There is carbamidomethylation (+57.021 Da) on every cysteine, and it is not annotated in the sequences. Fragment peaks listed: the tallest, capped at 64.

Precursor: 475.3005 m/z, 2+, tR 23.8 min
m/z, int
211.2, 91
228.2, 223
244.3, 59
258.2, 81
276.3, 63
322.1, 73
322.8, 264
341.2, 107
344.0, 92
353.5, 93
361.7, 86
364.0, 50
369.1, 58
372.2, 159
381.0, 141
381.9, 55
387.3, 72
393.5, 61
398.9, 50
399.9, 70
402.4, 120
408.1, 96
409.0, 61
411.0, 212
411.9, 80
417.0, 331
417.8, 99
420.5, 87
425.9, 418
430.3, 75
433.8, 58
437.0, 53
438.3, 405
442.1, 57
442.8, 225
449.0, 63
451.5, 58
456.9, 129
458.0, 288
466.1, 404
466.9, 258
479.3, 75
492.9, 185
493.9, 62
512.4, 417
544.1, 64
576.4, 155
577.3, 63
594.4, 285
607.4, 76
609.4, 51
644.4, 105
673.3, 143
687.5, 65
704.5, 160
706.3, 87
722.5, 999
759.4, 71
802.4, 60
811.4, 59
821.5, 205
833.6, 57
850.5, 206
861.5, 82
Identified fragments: 244.3 y2 | 341.2 y3 | 438.3 y4 | 594.4 y5 | 722.5 y6 | 361.7 y6^2+ | 850.5 y7 | 425.9 y7^2+ | 228.2 b2 | 512.4 b4 | 609.4 b5 | 706.3 b6 | 402.4 b7^2+ | 704.5 y6-H2O | 833.6 y7-NH3 | 211.2 b2-NH3 | 466.1 parent-H2O^2+
Best candidate: VQKRPPPK
Reliability: 0.99
Modified residues: none | Calculated mass: 948.5869 Da | Precursor error: -0.5 ppm | Explained intensity: 45% | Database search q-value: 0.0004 | From protein: Heterochromatin protein 1-binding protein 3 (HP1BP3, A0ABM5EK29) | Species: Pogona vitticeps | Measured neutral mass: 948.586 Da | Residues the ladder does not order: none

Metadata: The specimen is from Pogona vitticeps. Digestion of the proteins employed trypsin. Acquisition was done on Orbitrap Fusion Lumos. Low-resolution MS/MS; allow 0.5 m/z on fragment masses.